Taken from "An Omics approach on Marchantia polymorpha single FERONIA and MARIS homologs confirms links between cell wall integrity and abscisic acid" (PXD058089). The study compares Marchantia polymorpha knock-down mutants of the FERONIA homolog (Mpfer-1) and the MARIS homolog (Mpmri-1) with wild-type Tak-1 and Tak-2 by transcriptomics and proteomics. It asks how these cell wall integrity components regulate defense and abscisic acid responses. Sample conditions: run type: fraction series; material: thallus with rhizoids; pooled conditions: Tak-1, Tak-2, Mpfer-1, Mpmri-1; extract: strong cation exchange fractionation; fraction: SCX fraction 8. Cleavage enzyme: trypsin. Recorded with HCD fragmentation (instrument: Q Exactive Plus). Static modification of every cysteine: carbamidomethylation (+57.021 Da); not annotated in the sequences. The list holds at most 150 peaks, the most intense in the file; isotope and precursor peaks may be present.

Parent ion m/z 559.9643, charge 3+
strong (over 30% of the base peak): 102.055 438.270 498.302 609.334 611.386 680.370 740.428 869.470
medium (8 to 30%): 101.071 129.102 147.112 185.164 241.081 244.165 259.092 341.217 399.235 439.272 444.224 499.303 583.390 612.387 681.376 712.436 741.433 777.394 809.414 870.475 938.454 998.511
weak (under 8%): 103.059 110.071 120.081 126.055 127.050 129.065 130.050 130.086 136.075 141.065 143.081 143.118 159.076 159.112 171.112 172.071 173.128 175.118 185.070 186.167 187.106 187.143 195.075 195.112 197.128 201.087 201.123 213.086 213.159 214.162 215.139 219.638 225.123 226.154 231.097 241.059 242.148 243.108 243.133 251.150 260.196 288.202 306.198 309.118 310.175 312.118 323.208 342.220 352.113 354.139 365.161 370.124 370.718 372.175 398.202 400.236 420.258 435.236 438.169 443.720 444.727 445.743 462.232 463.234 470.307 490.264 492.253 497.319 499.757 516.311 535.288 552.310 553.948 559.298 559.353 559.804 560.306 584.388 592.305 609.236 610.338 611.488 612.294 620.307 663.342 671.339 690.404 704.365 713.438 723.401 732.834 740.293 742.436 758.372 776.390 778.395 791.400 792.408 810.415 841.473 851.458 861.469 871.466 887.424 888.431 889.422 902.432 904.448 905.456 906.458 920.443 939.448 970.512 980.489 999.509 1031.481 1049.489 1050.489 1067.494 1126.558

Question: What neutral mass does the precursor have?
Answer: Computed: 1676.871 Da. Method: (m/z − 1.00728) × 3.

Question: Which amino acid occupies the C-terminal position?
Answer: Lysine, written K.

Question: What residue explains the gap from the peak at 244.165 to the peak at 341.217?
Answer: The gap comes to 97.052. The residue that fits is proline (P), residue mass 97.053.

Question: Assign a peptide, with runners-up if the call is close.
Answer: RIEVLEEEAGNPPPK
Chance of being right: 99%

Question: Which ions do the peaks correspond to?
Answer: 147.11 y1, 244.17 y2, 341.22 y3, 171.11 y3(2+), 438.27 y4, 219.64 y4(2+), 552.31 y5, 609.33 y6, 680.37 y7, 809.41 y8, 938.45 y9, 1067.49 y10, 399.24 b3, 498.30 b4, 611.39 b5, 306.20 b5(2+), 740.43 b6, 370.72 b6(2+), 869.47 b7, 435.24 b7(2+), 998.51 b8, 499.76 b8(2+), 129.10 y1-18, 130.09 y1-17, 226.15 y2-18, 323.21 y3-18, 420.26 y4-18, 592.31 y6-17, 663.34 y7-17, 791.40 y8-18, 920.44 y9-18, 1049.49 y10-18, 723.40 b6-17, 851.46 b7-18, 612.29 b11-17(2+), 470.31 a4, 583.39 a5, 712.44 a6, 841.47 a7, 970.51 a8, 101.07 int. AG-28, 129.07 int. AG, 172.07 int. GN, 185.16 int. VL-28, 195.11 int. PP, 201.09 int. EA, 213.16 int. VL, 215.14 int. IE-28, 225.12 int. IE-18, 231.10 int. EE-28, 241.08 int. EE-18, 243.11 int. AGN, 243.13 int. IE, 259.09 int. EE, 372.18 int. LEE, 102.06 imm E, 103.06 imm E M+1, 186.17 int. VL-28 M+1, 214.16 int. VL M+1, 342.22 y3 M+1, 400.24 b3 M+1, 439.27 y4 M+1, 499.30 b4 M+1, 610.34 y6 M+1, 612.39 b5 M+1, 681.38 y7 M+1, 713.44 a6 M+1, 741.43 b6 M+1, 742.44 b6 M+2, 792.41 y8-18 M+1, 810.42 y8 M+1, 870.48 b7 M+1, 999.51 b8 M+1, 1050.49 y10-18 M+1

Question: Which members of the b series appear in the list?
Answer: b3, b4, b5, b6, b7 and b8.

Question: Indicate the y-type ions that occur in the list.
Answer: y1, y2, y3, y4, y5, y6, y7, y8, y9 and y10.